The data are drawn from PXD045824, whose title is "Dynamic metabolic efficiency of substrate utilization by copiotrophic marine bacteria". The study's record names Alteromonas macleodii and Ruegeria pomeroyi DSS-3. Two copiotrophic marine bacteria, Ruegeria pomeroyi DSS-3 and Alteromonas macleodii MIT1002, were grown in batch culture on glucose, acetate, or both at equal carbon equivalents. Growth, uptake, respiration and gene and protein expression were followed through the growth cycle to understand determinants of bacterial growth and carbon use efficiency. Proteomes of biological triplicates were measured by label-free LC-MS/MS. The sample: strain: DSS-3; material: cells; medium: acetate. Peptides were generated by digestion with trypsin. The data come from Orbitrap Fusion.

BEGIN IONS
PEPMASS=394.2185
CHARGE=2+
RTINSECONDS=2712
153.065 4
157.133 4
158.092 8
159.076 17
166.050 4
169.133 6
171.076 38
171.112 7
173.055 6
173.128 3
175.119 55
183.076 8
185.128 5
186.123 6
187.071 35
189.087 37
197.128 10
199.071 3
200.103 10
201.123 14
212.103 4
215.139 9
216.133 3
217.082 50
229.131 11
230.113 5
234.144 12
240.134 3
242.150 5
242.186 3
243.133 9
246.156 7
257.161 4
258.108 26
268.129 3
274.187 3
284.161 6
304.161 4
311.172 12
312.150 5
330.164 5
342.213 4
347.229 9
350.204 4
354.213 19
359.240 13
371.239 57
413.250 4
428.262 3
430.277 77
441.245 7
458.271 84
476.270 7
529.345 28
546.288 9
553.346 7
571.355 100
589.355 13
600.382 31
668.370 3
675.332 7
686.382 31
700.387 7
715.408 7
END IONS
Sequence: TDLSPVR
Assignment confidence: almost certain, 99%
Molecular formula: C33H58N10O12
Monoisotopic mass: 786.4236 Da
Share of listed intensity explained: 51%
Bond coverage: 6 of 6
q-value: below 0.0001
Protein match: Bifunctional purine biosynthesis protein PurH (purH, Q5LN38)
Precursor neutral mass: 786.422 Da
Order taken from the database: none
Ions assigned:
- 175.12: y1+
- 274.19: y2+
- 371.24: y3+
- 458.27: y4+
- 571.36: y5+
- 686.38: y6+
- 217.08: b2+
- 330.16: b3+
- 158.09: y1-NH3+
- 257.16: y2-NH3+
- 354.21: y3-NH3+
- 441.25: y4-NH3+
- 553.35: y5-H2O+
- 668.37: y6-H2O+
- 199.07: b2-H2O+
- 189.09: a2+
- 169.13: internal PV-CO
- 173.13: internal LS-CO
- 197.13: internal PV
- 201.12: internal LS
- 284.16: internal SPV
Probable co-eluting peptide: ADAVALAR (2+, m/z 393.73): b2+ 187.07, y2+ 246.16, b3+ 258.11, y3+ 359.24, y4+ 430.28, y5+ 529.35, y6+ 600.38, y7+ 715.41